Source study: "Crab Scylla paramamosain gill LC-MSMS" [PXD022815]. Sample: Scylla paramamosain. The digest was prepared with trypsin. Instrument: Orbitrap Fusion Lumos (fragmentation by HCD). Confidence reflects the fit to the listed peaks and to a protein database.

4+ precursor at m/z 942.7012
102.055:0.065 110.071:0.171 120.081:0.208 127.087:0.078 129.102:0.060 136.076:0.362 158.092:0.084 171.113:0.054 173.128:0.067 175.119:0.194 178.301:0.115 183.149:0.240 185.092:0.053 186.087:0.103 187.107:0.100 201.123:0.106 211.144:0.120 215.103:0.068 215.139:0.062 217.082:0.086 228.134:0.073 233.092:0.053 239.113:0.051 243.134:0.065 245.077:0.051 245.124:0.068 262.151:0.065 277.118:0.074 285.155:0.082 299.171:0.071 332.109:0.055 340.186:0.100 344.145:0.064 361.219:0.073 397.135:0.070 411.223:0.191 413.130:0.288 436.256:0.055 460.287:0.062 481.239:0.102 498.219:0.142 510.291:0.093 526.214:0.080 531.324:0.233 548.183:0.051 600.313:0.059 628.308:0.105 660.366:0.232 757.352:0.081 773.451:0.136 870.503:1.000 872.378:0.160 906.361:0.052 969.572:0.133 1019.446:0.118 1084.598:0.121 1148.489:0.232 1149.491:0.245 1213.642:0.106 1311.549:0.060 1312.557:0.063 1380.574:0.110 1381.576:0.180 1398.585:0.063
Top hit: LETHFEDFEYSLINAVDDTTDVEDVPIDAVISR (near certain, 99%)
PTMs: none; Matched intensity: 77%; Bond coverage: 17 of 32; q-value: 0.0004; Observed mass: 3766.776 Da; Residues the ladder does not order: L1-E2, T3-H4, L12-V22, D28-I31
Peaks accounted for:
mz,ion
175.119,y1
262.151,y2
660.366,y6
773.451,y7
870.503,y8
969.572,y9
1084.598,y10
1213.642,y11
243.134,b2
481.239,b4
628.308,b5
757.352,b6
872.378,b7
1019.446,b8
1148.489,b9
1311.549,b10
1398.585,b11
158.092,y1-NH3
245.124,y2-NH3
1380.574,b11-H2O
215.139,a2
600.313,a5
171.113,AV internal
173.128,SL-CO internal
183.149,PI-CO internal
186.087,NA internal
187.107,VD-CO internal
201.123,SL internal
211.144,PI internal
215.103,VD internal
217.082,DT internal
228.134,IN internal
239.113,TH internal
245.077,ED internal
277.118,FE internal
285.155,NAV internal
299.171,INA internal
332.109,DDT internal
344.145,DVE internal
102.055,imm. E
110.071,imm. H
120.081,imm. F
136.076,imm. Y
1149.491,b9 iso1
1312.557,b10 iso1
1381.576,b11-H2O iso1